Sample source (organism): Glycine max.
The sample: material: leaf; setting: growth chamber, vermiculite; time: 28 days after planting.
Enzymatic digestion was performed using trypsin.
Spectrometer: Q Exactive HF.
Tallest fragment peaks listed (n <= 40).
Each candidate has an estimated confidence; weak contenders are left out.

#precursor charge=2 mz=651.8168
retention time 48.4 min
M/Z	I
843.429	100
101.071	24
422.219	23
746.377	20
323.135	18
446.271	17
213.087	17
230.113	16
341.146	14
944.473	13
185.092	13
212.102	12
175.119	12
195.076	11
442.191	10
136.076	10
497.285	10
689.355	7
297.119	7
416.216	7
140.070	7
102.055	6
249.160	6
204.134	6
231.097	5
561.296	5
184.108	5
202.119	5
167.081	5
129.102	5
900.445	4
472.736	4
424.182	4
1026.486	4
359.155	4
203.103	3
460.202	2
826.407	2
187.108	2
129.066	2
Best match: ETQTPGGADSALR
Estimated confidence: firm
Elemental formula: C52H87N17O22
Calculated mass: 1301.6212 Da
Mass error: -1.6 ppm
Share of listed intensity explained: 72%
Cleavages seen: 8 of 12
Observed mass: 1301.619 Da
Order taken from the database: E1-T2, G7-A8, S10-L12
Fragment annotation: 843.429 [y9]; 101.071 [Q immonium]; 422.219 [y9^2]; 746.377 [y8]; 446.271 [y4]; 213.087 [b2-H2O]; 230.113 [int(TQ)]; 341.146 [b3-H2O]; 944.473 [y10]; 212.102 [int(PGG)]; 175.119 [y1]; 442.191 [b4-H2O]; 689.355 [y7]; 102.055 [a1]; 231.097 [b2]; 561.296 [y5]; 202.119 [int(TQ-CO)]; 359.155 [b3]; 203.103 [a2]; 460.202 [b4]; 826.407 [y9-NH3]; 129.066 [int(GA)]